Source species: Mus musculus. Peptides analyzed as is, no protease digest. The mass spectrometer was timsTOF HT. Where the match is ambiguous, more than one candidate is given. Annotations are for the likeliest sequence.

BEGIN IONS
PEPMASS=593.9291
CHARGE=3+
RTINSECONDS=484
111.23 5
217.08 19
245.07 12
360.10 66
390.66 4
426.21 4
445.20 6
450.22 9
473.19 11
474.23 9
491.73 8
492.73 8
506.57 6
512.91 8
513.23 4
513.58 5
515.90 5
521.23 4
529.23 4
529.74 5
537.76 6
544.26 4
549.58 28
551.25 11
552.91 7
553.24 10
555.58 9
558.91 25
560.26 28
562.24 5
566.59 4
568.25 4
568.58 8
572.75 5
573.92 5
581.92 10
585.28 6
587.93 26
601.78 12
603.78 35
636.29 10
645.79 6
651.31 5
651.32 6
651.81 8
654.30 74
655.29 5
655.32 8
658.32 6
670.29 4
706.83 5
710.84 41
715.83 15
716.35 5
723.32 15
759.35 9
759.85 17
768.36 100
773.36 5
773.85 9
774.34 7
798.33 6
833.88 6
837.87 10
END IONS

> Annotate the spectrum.
y4+ (450.22), y6+ (636.29), y7+ (723.32), y8++ (426.21), y9++ (491.73), y10++ (560.26), y11++ (603.78), y12++ (654.30), y13++ (710.84), y13+++ (474.23), y14++ (768.36), y15+++ (555.58), b2+ (245.07), b3+ (360.10), b4+ (473.19), b7+ (798.33), b9++ (529.23), b10++ (572.75), b14++ (773.36), b15++ (837.87), y5-NH3+ (562.24), y10-H2O++ (551.25), y12-NH3++ (645.79), y14-H2O++ (759.35), y14-NH3++ (759.85), b7-H2O++ (390.66), a2+ (217.08), a4+ (445.20), parent-H2O+++ (587.93), b9++ isotope (529.74)

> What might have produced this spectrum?
DEDLTSHMKSGESKES [0.99]